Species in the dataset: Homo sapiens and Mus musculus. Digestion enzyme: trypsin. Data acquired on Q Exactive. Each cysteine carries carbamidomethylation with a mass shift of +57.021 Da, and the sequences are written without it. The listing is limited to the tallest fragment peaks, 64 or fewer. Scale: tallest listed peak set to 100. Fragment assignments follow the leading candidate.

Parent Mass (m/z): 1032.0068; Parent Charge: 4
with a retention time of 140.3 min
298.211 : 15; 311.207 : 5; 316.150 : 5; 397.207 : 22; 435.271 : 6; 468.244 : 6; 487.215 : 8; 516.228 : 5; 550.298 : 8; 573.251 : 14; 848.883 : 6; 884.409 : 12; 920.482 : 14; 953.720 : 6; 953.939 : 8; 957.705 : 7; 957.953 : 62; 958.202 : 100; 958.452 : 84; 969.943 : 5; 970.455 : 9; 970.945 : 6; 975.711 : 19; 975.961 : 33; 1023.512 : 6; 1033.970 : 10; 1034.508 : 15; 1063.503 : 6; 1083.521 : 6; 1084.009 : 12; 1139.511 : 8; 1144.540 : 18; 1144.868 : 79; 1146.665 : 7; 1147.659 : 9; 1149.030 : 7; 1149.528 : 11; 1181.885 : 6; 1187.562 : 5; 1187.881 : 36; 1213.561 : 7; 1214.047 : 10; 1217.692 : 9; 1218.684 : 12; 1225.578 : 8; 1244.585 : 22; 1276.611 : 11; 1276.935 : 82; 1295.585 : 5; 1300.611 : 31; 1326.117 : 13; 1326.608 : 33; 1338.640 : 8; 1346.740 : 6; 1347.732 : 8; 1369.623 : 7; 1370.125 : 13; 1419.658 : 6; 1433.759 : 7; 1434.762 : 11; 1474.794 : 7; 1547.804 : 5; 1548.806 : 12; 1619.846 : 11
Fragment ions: 573.251 (y4), 487.215 (y7 2+ +RED), 848.883 (y13 2+), 969.943 (y15 2+ +EI), 1033.970 (y16 2+ +Q), 1083.521 (y17 2+ +V), 1149.030 (y18 2+ +M), 1213.561 (y19 2+ +E), 1326.117 (y21 2+ +PQ), 884.409 (y21 3+), 1369.623 (y22 2+ +S), 1187.562 (y29 3+), 1276.611 (y32 3+ +PGI), 957.705 (y32 4+), 298.211 (b3 +ILA), 1474.794 (b14), 1149.528 (y18 2+ iso1), 1326.608 (y21 2+ iso1), 1370.125 (y22 2+ iso1)
Best candidate: ILAPGIEPFSLQVSPQEMVQEIHQVLMDREDTCHR + a sodium ion in place of a proton (+21.982 Da) (site open) [possible, 40%]; or other [possible, 60%]